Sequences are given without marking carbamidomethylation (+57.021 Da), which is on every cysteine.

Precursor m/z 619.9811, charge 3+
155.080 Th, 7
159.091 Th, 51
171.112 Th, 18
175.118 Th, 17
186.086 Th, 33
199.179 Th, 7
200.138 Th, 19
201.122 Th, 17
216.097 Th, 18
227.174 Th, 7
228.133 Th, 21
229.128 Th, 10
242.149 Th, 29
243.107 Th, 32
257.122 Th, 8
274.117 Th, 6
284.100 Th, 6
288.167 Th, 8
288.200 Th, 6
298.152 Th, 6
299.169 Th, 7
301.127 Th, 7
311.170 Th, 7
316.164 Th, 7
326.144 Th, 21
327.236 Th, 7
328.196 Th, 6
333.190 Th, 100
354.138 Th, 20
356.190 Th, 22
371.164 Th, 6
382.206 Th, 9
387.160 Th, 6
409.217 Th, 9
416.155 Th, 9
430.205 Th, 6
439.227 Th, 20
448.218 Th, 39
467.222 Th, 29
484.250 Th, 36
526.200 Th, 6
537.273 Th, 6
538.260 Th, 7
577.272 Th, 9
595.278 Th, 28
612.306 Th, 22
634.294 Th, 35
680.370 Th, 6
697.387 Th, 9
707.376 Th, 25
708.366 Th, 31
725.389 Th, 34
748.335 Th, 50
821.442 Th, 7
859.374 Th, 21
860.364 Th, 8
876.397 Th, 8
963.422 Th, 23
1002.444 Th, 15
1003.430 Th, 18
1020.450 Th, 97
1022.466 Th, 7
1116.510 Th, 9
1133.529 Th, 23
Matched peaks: y2 +WK (333.19); y3 +D (448.22); y4 +W (634.29); y5 +N (748.34); y6 +Q (876.40); y7 +S (963.42); y8 +G (1020.45); y9 +L (1133.53); b3 +GAG (186.09); b4 +A (257.12); b5 +N (371.16); b6 +I (484.25); b8 +AG (612.31); b9 +I (725.39); y2-NH3 (316.16); y3-H2O (430.21); y3-NH3++ (216.10); y6-NH3 (859.37); y8-H2O (1002.44); y9-NH3 (1116.51); b5-NH3 (354.14); b6-NH3 (467.22); b7-H2O (537.27); b7-NH3 (538.26); b8-NH3 (595.28); b9-H2O (707.38); b9-NH3 (708.37); b10-NH3 (821.44); a4 (229.13); int(GI) (171.11); int(IL-CO) (199.18); int(NI-CO) (200.14); int(IL) (227.17); int(NI) (228.13); int(IAG) (242.15); int(QN) (243.11); int(ANI) (299.17); int(NW) (301.13); int(GANI) (356.19); int(GSQN) (387.16); int(NWD) (416.16); immonium W (159.09)
Best match: GAGANIAGILGSQNWDWK
Estimated probability: 0.99
Other contenders: n/a
Molecular formula: C83H124N24O25 | Calculated monoisotopic mass: 1856.9169 Da | Mass error: +2.4 ppm | Bonds covered: 13 of 17 | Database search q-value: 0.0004 | Measured neutral mass: 1856.921 Da | Order taken from the database: G1-G3, A7-G8, W17-K18

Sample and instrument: Digest: trypsin. The experiment used Q Exactive as its mass spectrometer.